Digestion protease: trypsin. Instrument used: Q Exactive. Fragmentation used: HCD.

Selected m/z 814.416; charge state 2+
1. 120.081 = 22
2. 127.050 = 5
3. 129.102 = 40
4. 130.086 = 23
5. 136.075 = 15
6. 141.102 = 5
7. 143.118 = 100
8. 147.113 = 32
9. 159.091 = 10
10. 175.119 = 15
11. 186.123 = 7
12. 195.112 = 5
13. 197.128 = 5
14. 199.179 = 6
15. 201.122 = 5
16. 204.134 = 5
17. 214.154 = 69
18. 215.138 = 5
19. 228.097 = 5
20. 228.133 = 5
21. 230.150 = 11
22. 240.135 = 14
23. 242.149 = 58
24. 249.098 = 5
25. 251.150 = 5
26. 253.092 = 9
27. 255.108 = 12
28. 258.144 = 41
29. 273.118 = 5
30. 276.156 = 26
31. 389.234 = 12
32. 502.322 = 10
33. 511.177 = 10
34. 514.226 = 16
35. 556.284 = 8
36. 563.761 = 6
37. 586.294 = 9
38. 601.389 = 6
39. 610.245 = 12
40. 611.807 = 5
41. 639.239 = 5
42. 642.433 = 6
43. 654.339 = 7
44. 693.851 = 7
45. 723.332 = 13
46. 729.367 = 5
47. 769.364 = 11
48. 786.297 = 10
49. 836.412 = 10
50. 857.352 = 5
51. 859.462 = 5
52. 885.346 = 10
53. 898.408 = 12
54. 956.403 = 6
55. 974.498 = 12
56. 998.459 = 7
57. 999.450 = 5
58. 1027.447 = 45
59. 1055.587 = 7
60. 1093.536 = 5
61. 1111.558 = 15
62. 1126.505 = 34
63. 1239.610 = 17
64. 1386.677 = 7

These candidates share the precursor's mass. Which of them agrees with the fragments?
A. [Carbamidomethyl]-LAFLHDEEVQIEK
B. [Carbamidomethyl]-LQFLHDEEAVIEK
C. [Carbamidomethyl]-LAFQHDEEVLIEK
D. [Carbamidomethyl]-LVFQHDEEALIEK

Which one? C, [Carbamidomethyl]-LAFQHDEEVLIEK. Counting the matched b and y ions gives 11 for A, 5 for B, 21 for C and 8 for D.

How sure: fairly confident, 85%
Fragment annotation: imm(F) (120.081) | y1-18 (129.102) | y1-17 (130.086) | a1 (143.118) | y1 (147.113) | a2 (214.154) | b2 (242.149) | internal HD (253.092) | y2-18 (258.144) | y2 (276.156) | y3 (389.234) | y4 (502.322) | internal HDEE (511.177) | b8^2 (514.226) | y9^2 (556.284) | b9^2 (563.761) | y5 (601.389) | y10-17^2 (611.807) | b5 (654.339) | y11^2 (693.851) | y12^2 (729.367) | b6 (769.364) | y7 (859.462) | b7 (898.408) | y8 (974.498) | a8 (999.450) | b8 (1027.447) | y9-18 (1093.536) | y9 (1111.558) | b9 (1126.505) | b10 (1239.610) | y11 (1386.677)